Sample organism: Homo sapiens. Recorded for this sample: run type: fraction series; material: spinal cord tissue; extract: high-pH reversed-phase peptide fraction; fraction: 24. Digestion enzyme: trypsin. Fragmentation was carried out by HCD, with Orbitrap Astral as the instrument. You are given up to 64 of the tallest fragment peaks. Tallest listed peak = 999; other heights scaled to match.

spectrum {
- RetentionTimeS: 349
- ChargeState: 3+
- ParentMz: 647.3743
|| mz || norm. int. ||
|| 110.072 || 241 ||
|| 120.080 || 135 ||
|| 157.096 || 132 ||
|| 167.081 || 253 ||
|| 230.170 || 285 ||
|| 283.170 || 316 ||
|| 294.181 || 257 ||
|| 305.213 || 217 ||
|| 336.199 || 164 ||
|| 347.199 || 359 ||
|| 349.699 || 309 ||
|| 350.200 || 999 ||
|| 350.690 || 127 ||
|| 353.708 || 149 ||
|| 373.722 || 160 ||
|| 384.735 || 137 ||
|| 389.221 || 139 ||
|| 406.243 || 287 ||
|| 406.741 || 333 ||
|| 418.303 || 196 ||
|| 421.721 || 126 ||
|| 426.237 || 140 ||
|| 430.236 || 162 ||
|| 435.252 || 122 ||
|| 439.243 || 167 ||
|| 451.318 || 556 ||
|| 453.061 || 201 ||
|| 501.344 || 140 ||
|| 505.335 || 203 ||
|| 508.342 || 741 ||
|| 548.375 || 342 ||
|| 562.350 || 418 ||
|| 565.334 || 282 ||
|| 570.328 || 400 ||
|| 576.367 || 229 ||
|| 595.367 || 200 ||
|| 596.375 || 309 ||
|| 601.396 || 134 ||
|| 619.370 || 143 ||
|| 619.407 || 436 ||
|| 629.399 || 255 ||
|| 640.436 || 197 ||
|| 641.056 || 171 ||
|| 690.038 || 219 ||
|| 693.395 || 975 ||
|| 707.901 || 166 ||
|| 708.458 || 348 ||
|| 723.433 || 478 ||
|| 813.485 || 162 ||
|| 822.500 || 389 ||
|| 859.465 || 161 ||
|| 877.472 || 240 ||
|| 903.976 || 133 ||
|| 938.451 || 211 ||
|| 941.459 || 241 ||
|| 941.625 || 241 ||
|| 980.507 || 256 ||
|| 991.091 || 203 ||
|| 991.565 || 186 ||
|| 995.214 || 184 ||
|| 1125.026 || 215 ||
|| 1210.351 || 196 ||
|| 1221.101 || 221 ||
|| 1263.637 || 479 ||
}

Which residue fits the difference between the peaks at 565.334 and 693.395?
Observed 128.061, residue mass 128.059, matched to glutamine (Q).

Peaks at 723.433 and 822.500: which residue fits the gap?
The gap is 99.067, which matches valine (V), residue mass 99.068.

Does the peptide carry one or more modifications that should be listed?
Yes, this peptide has a TMTpro tag on the N-terminus, oxidation on M2 and a TMTpro tag on K12.

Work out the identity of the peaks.
451.32 y1, 508.34 y2, 723.43 y4, 822.50 y5, 418.30 b1, 565.33 b2, 693.40 b3, 877.47 b5, 619.37 y3-NH3, 353.71 y4-NH3²⁺, 859.47 b5-H2O, 426.24 internal QPSL, 305.21 intact tag

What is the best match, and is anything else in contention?
[+304.2071]-LM[+15.9949]QPSLQVSQGK[+304.2071]
Confidence: very high